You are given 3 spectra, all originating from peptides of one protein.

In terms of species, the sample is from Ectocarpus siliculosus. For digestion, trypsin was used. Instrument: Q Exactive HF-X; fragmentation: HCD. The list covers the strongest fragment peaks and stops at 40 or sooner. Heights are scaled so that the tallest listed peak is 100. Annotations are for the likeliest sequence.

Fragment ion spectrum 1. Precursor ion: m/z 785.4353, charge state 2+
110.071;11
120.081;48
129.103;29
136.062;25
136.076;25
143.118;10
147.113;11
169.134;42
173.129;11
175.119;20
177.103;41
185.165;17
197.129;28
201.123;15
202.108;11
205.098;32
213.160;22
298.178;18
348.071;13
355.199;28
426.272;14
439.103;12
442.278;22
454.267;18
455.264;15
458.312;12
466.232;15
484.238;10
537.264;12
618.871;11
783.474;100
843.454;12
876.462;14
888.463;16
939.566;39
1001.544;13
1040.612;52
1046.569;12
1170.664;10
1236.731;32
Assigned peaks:
175.119 → y1 +R
458.312 → y4 +LLG
783.474 → y7 +PLD
939.566 → y9 +GV
1040.612 → y10 +T
1236.731 → y12 +PV
618.871 → y12++
205.098 → b2 +GF
177.103 → a2
169.134 → int PV-CO
173.129 → int VT-CO
197.129 → int PV
201.123 → int VT
298.178 → int PVT
355.199 → int PVTG
454.267 → int PVTGV
120.081 → imm. F
First choice: GFEPVTGVPLDLLGR
Confidence: almost certain

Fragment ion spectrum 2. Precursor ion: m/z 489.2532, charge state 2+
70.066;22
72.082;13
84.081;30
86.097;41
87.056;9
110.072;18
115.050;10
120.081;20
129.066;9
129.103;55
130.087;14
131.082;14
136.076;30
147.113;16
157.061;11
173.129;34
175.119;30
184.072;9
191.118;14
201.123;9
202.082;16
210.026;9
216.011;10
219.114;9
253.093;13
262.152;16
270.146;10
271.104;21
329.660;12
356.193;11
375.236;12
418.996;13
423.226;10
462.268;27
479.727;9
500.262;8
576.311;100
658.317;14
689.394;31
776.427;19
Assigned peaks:
175.119 → y1 +R
262.152 → y2 +S
375.236 → y3 +L
462.268 → y4 +S
576.311 → y5 +N
689.394 → y6 +I
776.427 → y7 +S
115.050 → b2 +GG
202.082 → b3 +S
423.226 → y8-H2O++
184.072 → b3-H2O
271.104 → b4-H2O
87.056 → a2
173.129 → int SI-CO
201.123 → int SI
86.097 → imm. L/I
First choice: GGSSINSLSR
Confidence: almost certain

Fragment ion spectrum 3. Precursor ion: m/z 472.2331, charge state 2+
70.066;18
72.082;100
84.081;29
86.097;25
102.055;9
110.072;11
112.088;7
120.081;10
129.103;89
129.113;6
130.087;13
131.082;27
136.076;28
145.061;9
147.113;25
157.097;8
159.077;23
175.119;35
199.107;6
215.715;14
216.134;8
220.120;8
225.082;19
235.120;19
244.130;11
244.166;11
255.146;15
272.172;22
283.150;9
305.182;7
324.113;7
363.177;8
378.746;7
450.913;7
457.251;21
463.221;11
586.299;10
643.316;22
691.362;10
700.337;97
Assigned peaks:
175.119 → y1 +R
272.172 → y2 +P
457.251 → y4 +GQ
586.299 → y5 +E
643.316 → y6 +G
700.337 → y7 +G
145.061 → b2 +SG
244.130 → b3 +V
255.146 → y2-NH3
216.134 → a3
129.103 → int GV-CO
157.097 → int GV
70.066 → imm. P
72.082 → imm. V
102.055 → imm. E
112.088 → imm. R-NH3
129.113 → imm. R
First choice: SGVGGEGQPR
Confidence: almost certain

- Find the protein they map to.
  EF-hand domain-containing protein (Esi_0000_0293, D8LB75).